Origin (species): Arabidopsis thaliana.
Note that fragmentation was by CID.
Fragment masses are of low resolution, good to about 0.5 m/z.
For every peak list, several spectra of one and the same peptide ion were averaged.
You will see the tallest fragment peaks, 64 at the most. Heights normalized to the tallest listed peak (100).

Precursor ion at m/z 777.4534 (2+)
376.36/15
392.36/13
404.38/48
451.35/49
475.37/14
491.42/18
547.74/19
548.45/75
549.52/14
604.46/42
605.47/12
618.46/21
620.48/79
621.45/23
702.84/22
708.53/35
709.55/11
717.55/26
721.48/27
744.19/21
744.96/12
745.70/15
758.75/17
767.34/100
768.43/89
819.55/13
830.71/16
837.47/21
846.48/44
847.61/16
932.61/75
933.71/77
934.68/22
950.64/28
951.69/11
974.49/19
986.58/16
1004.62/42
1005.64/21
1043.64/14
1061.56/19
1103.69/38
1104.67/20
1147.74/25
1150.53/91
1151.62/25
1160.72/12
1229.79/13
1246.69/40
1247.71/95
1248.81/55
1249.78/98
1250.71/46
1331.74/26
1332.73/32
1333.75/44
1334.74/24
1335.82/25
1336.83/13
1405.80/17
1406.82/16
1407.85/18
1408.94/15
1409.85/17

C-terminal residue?
K, that is, lysine.

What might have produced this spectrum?
(itraq8)-VAEIEGAEK(itraq8)
How sure: 0.99
Competing matches: -

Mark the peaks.
1150.53 y8, 451.35 y1, 404.38 b1, 846.48 b5, 604.46 b3, 1103.69 b8, 708.53 y4, 950.64 y6, 717.55 b4, 1151.62 y8 M+1, 837.47 y5, 1104.67 b8 M+1, 974.49 b7, 847.61 b5 M+1, 376.36 a1, 475.37 b2, 819.55 y5-H2O, 605.47 b3 M+1, 709.55 y4 M+1, 951.69 y6 M+1

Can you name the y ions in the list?
y1, y4, y5, y6 and y8.

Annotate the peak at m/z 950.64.
At m/z 950.64: y6, corresponding to the last 6 residues (IEGAEK), charge 1+.

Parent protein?
T-complex protein 1 subunit beta (CCT2, Q940P8), residues 259 to 267.